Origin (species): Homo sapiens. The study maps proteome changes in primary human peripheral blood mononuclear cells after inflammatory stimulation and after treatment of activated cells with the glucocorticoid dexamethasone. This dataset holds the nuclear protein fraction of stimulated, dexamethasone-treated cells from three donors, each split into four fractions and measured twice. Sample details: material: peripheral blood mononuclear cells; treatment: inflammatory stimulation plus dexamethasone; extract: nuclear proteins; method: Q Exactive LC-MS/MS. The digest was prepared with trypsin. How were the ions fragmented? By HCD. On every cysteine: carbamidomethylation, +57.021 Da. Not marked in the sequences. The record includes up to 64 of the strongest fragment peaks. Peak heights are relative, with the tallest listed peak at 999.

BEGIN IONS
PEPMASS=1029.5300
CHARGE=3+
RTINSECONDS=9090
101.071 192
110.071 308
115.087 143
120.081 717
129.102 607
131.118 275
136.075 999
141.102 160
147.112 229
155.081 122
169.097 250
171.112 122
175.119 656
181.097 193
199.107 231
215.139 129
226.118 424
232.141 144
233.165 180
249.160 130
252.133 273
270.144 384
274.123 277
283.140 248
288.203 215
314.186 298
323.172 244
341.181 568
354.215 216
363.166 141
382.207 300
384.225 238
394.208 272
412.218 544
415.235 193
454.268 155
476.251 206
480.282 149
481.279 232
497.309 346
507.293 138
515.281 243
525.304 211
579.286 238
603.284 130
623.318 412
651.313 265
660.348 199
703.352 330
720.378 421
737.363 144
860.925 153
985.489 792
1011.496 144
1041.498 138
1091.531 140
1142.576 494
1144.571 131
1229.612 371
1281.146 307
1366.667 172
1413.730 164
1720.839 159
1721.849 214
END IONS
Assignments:
mz,ion
175.12,y1+ +R
476.25,y4+ +EAT
1142.58,y10+
1229.61,y11+ +S
1366.67,y12+ +H
860.93,y16++
1281.15,y25++
169.10,b2+ +AP
270.14,b3+ +T
341.18,b4+ +A
412.22,b5+ +A
525.30,b6+ +L
252.13,b3-H2O+
323.17,b4-H2O+
394.21,b5-H2O+
507.29,b6-H2O+
141.10,a2+
384.23,a5+
497.31,a6+
274.12,int MAA
283.14,int PQG
382.21,int PQGV
454.27,int PTAAL
481.28,int PQGVV
579.29,int PGSLHS
101.07,Imm-Q
110.07,Imm-H
Match: APTAALPQGVVMAASPGSLHSPQQLAEEATR at M+1 (good, 90%)
PTMs: none; Calculated monoisotopic mass: 3084.5662 Da; Bonds covered: 11 of 30; From protein: cAMP-responsive element modulator (CREM, Q03060); Position in protein: 257-287; Organism: Homo sapiens; Neutral mass: 3085.568 Da (M+1 peak); Order not fixed by the main ion series: A1-P2, P7-S15, P16-L19, P22-E27, E28-T30